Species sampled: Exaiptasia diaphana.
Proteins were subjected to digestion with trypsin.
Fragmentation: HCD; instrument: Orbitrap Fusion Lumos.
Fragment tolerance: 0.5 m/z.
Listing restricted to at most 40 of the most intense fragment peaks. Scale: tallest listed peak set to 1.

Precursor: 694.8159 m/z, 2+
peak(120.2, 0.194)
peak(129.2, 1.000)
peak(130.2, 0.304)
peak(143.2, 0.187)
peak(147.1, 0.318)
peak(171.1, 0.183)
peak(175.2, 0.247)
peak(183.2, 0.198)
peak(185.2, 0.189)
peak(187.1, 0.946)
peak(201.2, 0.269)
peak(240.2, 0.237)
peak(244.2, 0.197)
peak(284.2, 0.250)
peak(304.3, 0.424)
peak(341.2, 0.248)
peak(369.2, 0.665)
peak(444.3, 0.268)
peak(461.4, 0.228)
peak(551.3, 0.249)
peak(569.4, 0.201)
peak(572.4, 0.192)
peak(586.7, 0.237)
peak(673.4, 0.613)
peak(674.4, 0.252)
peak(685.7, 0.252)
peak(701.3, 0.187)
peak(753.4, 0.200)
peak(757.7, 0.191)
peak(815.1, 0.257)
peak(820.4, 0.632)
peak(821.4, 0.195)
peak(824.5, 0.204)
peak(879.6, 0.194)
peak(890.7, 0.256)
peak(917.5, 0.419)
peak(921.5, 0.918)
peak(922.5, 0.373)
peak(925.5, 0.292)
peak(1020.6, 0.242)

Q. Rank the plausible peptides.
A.
1. (-17.03)-QAGEVTFTQC(+57.02)HK (firm, 99%)

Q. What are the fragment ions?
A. 147.1 y1, 284.2 y2, 444.3 y3, 572.4 y4, 673.4 y5, 820.4 y6, 921.5 y7, 461.4 y7(2+), 1020.6 y8, 183.2 b2, 240.2 b3, 369.2 b4, 569.4 b6, 129.2 y1-18, 551.3 b6-18, 341.2 a4, 685.7 precursor-18(2+), 120.2 Imm-F, 674.4 y5 13C, 821.4 y6 13C, 922.5 y7 13C

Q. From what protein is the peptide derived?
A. RRM domain-containing protein (A0A913WTZ4), residues 134 to 145.

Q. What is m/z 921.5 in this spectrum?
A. At m/z 921.5: y7, corresponding to the last 7 residues (TFTQCHK), charge 1+.